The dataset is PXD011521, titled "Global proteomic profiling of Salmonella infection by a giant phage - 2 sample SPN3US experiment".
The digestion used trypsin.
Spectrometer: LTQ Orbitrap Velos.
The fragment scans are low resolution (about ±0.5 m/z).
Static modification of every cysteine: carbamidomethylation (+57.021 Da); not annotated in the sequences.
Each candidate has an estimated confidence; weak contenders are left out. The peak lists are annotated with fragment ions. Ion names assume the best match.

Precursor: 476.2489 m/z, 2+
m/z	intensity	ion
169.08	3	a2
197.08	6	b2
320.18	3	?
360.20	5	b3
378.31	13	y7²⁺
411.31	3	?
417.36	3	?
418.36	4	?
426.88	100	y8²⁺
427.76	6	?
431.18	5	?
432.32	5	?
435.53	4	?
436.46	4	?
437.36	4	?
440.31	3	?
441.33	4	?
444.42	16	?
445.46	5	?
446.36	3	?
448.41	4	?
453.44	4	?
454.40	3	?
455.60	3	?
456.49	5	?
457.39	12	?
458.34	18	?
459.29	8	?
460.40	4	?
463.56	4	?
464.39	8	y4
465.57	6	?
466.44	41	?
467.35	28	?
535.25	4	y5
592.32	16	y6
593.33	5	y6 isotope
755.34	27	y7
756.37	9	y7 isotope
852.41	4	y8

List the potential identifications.
VPYGAVM[Oxidation]AK (confident)

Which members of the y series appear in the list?
y4, y5, y6, y7 and y8.